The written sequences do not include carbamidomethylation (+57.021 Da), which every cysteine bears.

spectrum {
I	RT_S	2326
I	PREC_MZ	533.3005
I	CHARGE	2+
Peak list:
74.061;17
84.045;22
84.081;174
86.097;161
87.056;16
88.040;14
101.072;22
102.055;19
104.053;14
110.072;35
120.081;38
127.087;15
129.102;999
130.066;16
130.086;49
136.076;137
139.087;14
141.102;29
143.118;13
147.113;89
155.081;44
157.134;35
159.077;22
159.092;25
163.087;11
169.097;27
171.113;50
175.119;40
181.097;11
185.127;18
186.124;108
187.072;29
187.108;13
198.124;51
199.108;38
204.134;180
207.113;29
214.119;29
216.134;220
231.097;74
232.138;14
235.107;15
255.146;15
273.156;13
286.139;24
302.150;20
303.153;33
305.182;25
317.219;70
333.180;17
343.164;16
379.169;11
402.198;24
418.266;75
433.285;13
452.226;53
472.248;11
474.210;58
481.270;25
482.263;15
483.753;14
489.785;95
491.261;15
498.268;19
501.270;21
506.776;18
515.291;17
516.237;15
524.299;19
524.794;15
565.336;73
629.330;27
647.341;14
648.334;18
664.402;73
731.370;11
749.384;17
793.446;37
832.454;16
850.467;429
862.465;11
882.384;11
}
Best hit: SKGEVFTLGK (confidence 99%)
Molecular formula: C48H80N12O15; Calculated monoisotopic mass: 1064.5866 Da; Precursor mass error: -0.2 ppm; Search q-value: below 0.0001; Precursor neutral mass: 1064.586 Da; Order taken from the database: none
Annotation:
129.102,y1-H2O
850.467,y8
216.134,b2
204.134,y2
84.081,Imm-K-NH3
86.097,Imm-L/I
186.124,y2-H2O
489.785,y9^2
147.113,y1
418.266,y4
664.402,y6
565.336,y5
317.219,y3
198.124,b2-H2O
171.113,LG internal
130.086,y1-NH3
199.108,b2-NH3
120.081,Imm-F
793.446,y7
187.072,GE internal
481.270,y9-NH3^2
402.198,b4
286.139,GEV internal
159.077,GE-CO internal
84.045,Imm-E-H2O
501.270,b5
524.299,precursor-H2O^2
102.055,Imm-E
648.334,b6
74.061,Imm-T
749.384,b7
832.454,y8-H2O
255.146,b3-H2O
187.108,y2-NH3
143.118,LG-CO internal
273.156,b3
862.465,b8
731.370,b7-H2O

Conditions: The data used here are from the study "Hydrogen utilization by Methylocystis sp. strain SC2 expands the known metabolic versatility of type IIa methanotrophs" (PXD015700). The origin of the sample is Methylocystis hydrogenophila. Proteins were subjected to digestion with trypsin. Instrument = Q Exactive.